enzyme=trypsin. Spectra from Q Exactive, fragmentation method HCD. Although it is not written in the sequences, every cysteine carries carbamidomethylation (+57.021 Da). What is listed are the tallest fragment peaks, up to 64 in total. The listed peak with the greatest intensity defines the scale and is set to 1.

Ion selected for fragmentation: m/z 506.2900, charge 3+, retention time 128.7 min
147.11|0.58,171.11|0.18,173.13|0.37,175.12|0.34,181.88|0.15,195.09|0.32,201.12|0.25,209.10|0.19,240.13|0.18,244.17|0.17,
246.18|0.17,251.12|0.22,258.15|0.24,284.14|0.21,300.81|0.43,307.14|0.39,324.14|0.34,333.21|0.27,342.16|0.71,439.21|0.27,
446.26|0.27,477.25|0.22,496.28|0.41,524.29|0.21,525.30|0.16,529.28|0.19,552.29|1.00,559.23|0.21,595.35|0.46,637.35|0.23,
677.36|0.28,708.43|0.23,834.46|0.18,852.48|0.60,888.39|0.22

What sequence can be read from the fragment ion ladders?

Given a precursor m/z of 506.2900 and a charge of 3+, the neutral mass equals 1515.848 Da.

y ions read from the C-terminal end; the starting point is water plus a proton (19.018):
y1 147.11: +128.09 = K
y2 246.18: +99.07 = V
y3 333.21: +87.03 = S
y4 496.28: +163.07 = Y
y5 595.35: +99.07 = V
y6 708.43: +113.08 = L/I
y8 852.48: +144.05 = perhaps G + S (order unknown)
The gap from the last y ion to the whole peptide (MH+) is 664.38, which corresponds to unidentified residues

b ions in order from the N-terminus, measured from a proton (1.007):
b2 195.09: +194.08 = perhaps G + H (order unknown)
b3 342.16: +147.07 = F
b4 439.21: +97.05 = P
b5 552.29: +113.08 = L/I

The complement of y 852.48 lies 113.09 from b 552.29: L/I

Reading, N- to C-terminus: [194.08]FPLL[144.05]LVYSVK (unresolved stretches are given as masses). Any L could be I.

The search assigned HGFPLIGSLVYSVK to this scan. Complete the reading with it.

The gap of 194.08 is HG, calculated 194.080.
The gap of 144.05 is GS, calculated 144.053.
The peptide's calculated mass is 1515.845 Da.

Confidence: 99%
Peaks accounted for:
y1	147.11
internal IG	171.11
internal SL-CO	173.13
b2	195.09
internal SL	201.12
y4-NH3++	240.13
y2	246.18
internal IGS	258.15
b3-H2O	324.14
y3	333.21
b3	342.16
b4	439.21
y4	496.28
b5	552.29
y5	595.35
y6	708.43
y8-H2O	834.46
y8	852.48